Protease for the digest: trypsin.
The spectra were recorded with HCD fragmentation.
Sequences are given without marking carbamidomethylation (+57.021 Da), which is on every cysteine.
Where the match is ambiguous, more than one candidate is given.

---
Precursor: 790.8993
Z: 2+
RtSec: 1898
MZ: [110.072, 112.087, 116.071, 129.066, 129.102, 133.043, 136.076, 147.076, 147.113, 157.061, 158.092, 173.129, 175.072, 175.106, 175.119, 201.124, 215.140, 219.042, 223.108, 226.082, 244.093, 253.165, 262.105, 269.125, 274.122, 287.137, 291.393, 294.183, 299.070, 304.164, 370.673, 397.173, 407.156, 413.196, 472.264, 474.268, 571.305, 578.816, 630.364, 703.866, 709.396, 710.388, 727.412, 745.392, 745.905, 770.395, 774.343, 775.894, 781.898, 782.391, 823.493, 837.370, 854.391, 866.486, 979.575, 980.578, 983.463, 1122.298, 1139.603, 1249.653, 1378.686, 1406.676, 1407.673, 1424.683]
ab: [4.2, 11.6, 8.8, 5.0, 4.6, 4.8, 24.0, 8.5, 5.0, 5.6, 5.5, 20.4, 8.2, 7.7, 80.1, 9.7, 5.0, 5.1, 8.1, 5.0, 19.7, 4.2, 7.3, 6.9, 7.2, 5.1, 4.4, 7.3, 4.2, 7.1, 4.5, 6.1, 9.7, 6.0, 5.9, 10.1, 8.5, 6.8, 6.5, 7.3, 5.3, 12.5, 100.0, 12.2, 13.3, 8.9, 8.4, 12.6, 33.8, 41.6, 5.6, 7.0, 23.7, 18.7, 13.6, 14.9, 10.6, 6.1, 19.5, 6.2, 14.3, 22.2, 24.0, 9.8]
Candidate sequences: {"SSSYCLRPGVGLER": "almost certain, 99%"}
Theoretical neutral mass: 1579.7777 Da | Bond coverage: 8 of 13 | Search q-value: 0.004 | Measured neutral mass: 1579.784 Da | Order taken from the database: C5-R7, G9-V10, G11-L12
Labelled peaks: 112.087 is immonium R-NH3; 133.043 is immonium C(cam); 136.076 is immonium Y; 147.076 is a2; 157.061 is b2-H2O; 158.092 is y1-NH3; 175.072 is b2; 175.119 is y1; 244.093 is b3-H2O; 262.105 is b3; 274.122 is int. CL; 287.137 is y2-NH3; 304.164 is y2; 407.156 is b4-H2O; 474.268 is y4; 578.816 is y10^2; 630.364 is y6; 703.866 is y12^2; 709.396 is y7-H2O; 710.388 is y7-NH3; 727.412 is y7; 781.898 is precursor-H2O^2; 782.391 is precursor-NH3^2; 854.391 is b7; 866.486 is y8-NH3; 979.575 is y9-NH3; 980.578 is y9-NH3 M+1; 1139.603 is y10-NH3; 1378.686 is a13; 1406.676 is b13; 1407.673 is b13 M+1